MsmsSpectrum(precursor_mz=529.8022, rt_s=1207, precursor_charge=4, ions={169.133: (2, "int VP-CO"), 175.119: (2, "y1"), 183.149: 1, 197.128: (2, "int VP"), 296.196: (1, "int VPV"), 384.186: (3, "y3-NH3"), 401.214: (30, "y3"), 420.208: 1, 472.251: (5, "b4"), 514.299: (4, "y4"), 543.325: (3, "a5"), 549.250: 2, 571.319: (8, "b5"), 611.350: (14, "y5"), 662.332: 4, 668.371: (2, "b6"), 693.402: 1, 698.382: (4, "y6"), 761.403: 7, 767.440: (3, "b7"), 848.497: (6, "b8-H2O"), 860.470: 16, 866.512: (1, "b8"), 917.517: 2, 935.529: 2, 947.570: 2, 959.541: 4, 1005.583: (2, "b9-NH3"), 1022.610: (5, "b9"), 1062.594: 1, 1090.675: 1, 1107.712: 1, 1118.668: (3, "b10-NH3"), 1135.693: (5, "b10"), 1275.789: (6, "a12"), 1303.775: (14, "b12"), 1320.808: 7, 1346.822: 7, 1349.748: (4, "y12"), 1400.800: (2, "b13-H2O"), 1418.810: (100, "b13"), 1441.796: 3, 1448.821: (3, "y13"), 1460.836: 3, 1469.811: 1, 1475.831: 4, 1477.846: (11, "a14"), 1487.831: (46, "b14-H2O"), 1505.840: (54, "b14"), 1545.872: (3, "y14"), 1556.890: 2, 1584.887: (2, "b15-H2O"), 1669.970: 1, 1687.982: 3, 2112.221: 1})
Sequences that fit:
  SIRDVPVVRLPADSPIPER (prob. 0.99)
Calculated monoisotopic mass: 2115.1800 Da | Precursor error: -0.2 ppm | Share of listed intensity explained: 82% | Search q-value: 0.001 | Organism: Homo sapiens | Order not fixed by the main ion series: S1-D4, P11-A12, P17-E18

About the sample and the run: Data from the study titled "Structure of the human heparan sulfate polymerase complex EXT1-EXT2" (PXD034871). Sample from Homo sapiens. The sample: strain: FreeStyle 293-F; material: purified recombinant protein complex (EXT1-EXT2); genotype: co-expression of N-terminally truncated EXT1 and EXT2 (His-tagged, secreted); extract: in-gel trypsin digest. Digestion was done with trypsin. Instrument used: Q Exactive.